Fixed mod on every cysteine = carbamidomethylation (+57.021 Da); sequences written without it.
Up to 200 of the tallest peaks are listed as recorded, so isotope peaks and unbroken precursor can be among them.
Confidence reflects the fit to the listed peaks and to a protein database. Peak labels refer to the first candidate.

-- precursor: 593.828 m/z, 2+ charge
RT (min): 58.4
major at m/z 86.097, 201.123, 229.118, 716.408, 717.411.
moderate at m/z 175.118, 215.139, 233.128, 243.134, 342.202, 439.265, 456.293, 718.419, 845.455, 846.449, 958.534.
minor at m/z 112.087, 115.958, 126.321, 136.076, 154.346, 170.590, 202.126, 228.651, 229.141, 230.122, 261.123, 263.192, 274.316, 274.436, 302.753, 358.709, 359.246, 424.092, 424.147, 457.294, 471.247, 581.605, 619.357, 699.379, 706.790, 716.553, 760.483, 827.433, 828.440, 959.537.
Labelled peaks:
175.118 y1
359.246 y3
456.293 y4
619.357 y5
716.408 y6
358.709 y6^2
845.455 y7
958.534 y8
229.118 b2
342.202 b3
471.247 b4
439.265 y4-NH3
699.379 y6-NH3
827.433 y7-H2O
201.123 a2
215.139 LE-CO internal
233.128 PY-CO internal
243.134 LE internal
261.123 PY internal
86.097 L/I immonium
112.087 R-NH3 immonium
136.076 Y immonium
202.126 a2 M+1
230.122 b2 M+1
457.294 y4 M+1
717.411 y6 M+1
718.419 y6 M+2
828.440 y7-H2O M+1
959.537 y8 M+1
Top candidate: DLLEPYPALR - 99%
Modifications: none | Intensity explained: 93% | Bond coverage: 7 of 9 | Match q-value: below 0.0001 | Protein match: Glutathione S-transferase S1 (GstS1, P41043) | Species: Drosophila melanogaster | Residues whose order the peaks leave open: D1-L2, A8-L9

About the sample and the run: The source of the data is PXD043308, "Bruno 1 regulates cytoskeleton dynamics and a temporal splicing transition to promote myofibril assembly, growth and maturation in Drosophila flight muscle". The sample material stems from Drosophila melanogaster. The sample: material: flight muscle. Digestion: trypsin. Instrument: Q Exactive HF (fragmentation by HCD).